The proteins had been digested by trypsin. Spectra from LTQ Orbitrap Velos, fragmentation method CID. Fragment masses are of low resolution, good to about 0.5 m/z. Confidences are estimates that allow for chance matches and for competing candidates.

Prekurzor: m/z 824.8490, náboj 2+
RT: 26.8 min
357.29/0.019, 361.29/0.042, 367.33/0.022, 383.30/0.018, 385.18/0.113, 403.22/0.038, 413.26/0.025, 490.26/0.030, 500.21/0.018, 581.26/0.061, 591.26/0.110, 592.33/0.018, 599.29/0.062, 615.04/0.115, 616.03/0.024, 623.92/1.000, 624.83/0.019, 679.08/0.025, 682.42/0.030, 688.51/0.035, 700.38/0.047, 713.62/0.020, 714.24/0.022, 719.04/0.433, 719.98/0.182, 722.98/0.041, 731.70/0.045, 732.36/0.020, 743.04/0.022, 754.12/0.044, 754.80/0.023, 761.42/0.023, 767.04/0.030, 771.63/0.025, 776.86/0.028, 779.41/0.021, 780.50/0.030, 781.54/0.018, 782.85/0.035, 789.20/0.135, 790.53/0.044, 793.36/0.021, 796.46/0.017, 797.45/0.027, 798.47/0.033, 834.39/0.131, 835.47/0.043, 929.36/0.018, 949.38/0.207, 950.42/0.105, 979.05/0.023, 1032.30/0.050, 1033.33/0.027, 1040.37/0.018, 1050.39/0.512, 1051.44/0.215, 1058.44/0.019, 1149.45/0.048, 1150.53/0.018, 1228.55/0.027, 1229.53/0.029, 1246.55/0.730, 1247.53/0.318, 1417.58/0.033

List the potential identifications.
GESEPVTDNETEEGR (high, 99%)

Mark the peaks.
m/z 361.29: y(3)
m/z 385.18: b(4)-H2O
m/z 403.22: b(4)
m/z 490.26: y(4)
m/z 500.21: b(5)
m/z 581.26: b(6)-H2O
m/z 591.26: y(5)
m/z 592.33: y(5) M+1
m/z 599.29: b(6)
m/z 615.04: y(11)-H2O²⁺
m/z 623.92: y(11)²⁺
m/z 682.42: b(7)-H2O
m/z 700.38: b(7)
m/z 797.45: b(8)-H2O
m/z 834.39: y(7)
m/z 835.47: y(7) M+1
m/z 929.36: b(9)
m/z 949.38: y(8)
m/z 950.42: y(8) M+1
m/z 1040.37: b(10)-H2O
m/z 1050.39: y(9)
m/z 1051.44: y(9) M+1
m/z 1058.44: b(10)
m/z 1149.45: y(10)
m/z 1150.53: y(10) M+1
m/z 1228.55: y(11)-H2O
m/z 1229.53: y(11)-NH3
m/z 1246.55: y(11)
m/z 1247.53: y(11) M+1
m/z 1417.58: b(13)

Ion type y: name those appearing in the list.
y3, y4, y5, y7, y8, y9, y10 and y11.

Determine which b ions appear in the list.
b4, b5, b6, b7, b9, b10 and b13.

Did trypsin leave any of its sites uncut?
There are none.